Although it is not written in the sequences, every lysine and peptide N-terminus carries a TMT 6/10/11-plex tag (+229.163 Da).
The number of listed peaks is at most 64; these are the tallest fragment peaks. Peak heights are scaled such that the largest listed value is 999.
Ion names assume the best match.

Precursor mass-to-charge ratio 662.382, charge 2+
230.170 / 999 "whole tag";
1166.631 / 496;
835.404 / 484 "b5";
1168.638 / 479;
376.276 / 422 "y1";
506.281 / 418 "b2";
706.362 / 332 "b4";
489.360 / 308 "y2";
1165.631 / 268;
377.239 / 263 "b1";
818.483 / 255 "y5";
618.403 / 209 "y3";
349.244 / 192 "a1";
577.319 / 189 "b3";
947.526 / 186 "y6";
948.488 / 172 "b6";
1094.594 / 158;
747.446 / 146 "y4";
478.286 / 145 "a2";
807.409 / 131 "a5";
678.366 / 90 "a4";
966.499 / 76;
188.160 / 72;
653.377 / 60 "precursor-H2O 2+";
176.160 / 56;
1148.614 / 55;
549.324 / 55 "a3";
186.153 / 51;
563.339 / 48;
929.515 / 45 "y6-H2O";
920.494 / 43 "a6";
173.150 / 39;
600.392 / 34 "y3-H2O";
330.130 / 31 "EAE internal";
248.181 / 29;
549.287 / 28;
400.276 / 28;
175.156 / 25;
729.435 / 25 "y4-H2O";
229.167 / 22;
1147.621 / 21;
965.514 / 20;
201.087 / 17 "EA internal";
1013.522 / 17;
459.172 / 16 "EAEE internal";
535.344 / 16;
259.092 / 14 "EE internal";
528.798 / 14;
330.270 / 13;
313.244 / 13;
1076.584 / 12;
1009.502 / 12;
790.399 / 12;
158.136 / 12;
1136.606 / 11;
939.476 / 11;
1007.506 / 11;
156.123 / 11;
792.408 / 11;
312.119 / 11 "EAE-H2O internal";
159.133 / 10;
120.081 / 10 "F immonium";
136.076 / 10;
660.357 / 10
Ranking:
* FEAEELK (0.99)
Modifications: only the fixed ones
Chemical formula: C55[13C]8H100N10[15N]2O18
Bond coverage: 6 of 6
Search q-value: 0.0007
Taxon: Drosophila melanogaster
Observed mass: 1322.749 Da
Order not shown by the fragments: none

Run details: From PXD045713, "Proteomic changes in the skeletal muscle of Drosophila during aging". The sample material stems from Drosophila melanogaster. Conditions of this sample: run type: fraction series; strain: w1118; material: thorax (skeletal muscle), male; mixed conditions: age 1 week and 8 weeks; fraction: 8. The proteins underwent trypsin digestion. Acquisition: HCD on Orbitrap Fusion.